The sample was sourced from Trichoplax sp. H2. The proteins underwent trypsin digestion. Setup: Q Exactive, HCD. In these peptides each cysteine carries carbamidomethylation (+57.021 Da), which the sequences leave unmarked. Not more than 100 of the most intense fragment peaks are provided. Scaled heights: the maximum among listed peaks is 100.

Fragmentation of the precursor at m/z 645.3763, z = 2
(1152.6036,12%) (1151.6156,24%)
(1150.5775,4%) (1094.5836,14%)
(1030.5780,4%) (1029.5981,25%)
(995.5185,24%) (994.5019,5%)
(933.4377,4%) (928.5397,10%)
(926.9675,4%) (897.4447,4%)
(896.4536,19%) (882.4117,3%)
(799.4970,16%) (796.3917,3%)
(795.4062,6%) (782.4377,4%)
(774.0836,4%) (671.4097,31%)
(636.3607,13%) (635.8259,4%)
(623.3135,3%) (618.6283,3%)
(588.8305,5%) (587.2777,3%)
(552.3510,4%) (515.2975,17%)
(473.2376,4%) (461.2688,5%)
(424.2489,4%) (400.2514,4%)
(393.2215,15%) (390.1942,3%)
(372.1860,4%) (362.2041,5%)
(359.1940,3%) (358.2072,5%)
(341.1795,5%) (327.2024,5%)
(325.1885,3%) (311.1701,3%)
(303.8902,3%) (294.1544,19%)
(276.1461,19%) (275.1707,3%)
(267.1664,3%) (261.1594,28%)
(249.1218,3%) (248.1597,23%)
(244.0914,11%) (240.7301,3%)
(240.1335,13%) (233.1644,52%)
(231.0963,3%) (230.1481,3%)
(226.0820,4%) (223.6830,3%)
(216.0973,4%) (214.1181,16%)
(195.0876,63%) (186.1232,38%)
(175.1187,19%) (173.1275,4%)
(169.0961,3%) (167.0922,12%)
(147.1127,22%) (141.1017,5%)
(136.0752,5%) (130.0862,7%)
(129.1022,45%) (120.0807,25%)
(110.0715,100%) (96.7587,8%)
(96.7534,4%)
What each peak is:
147.1127  y(1)
248.1597  y(2)
461.2688  y(4)
671.4097  y(6)
799.4970  y(7)
400.2514  y(7)++
928.5397  y(8)
1029.5981  y(9)
515.2975  y(9)++
588.8305  y(10)++
261.1594  b(2)
362.2041  b(3)
129.1022  y(1)-H2O
130.0862  y(1)-NH3
230.1481  y(2)-H2O
327.2024  y(6)-H2O++
473.2376  b(4)-H2O
233.1644  a(2)
636.3607  precursor-H2O++
120.0807  immonium F
Leading candidate: IFTEKPINVTK (firm)
PTMs: none
Molecular formula: C60H100N14O17
Theoretical neutral mass: 1288.7391 Da
Precursor mass error: -0.8 ppm
Matched intensity: 38%
Backbone bonds with an ion: 8 of 10
From protein: Calpain catalytic domain-containing protein (TRIADDRAFT_21543, B3RNL8)
Residues: 474-484
Precursor neutral mass: 1288.738 Da
Order taken from the database: P6-I7, N8-V9